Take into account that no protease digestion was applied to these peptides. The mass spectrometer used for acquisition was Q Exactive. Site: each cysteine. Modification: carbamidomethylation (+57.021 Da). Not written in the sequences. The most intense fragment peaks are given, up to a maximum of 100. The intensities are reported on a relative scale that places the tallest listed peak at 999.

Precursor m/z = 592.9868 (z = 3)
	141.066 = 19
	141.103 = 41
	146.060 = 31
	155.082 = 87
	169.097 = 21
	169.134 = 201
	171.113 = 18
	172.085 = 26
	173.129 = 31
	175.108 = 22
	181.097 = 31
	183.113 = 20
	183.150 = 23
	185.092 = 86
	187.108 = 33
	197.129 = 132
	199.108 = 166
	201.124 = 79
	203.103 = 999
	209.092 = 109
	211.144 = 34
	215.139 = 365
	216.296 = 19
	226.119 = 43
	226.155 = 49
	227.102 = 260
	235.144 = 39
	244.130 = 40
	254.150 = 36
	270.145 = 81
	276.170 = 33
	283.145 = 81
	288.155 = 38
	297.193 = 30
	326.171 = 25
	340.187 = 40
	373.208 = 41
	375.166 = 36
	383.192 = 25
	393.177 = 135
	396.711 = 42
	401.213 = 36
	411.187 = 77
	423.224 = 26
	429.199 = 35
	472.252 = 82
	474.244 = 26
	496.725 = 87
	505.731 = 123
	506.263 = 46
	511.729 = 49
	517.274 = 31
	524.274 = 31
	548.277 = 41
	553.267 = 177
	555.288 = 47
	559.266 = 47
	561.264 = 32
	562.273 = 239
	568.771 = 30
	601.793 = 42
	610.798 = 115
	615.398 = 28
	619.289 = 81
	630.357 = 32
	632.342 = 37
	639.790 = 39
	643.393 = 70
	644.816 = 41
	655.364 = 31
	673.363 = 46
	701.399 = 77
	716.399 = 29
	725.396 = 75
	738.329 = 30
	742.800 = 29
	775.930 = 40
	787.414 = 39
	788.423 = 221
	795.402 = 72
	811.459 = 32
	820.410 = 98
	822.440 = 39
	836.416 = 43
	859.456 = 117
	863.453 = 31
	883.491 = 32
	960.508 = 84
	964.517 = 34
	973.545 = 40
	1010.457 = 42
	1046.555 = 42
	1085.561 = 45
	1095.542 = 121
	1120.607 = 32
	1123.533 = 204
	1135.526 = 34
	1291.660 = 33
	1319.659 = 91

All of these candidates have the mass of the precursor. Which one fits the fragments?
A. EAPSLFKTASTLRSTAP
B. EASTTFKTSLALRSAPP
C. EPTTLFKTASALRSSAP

Chosen: C (EPTTLFKTASALRSSAP). Number of matched b and y ions: 3 for A, 1 for B and 11 for C.

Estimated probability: 99%
Fragment ions:
169.097 y2-H2O
187.108 y2
199.108 a2
209.092 b2-H2O
227.102 b2
411.187 b4-H2O
429.199 b4
472.252 y10-NH3++
517.274 y5
524.274 b5-H2O
630.357 y6
701.399 y7
716.399 y14-H2O++
725.396 y14++
775.930 y15++
787.414 b15-NH3++
788.423 y8
822.440 b16-H2O++
859.456 y9
960.508 y10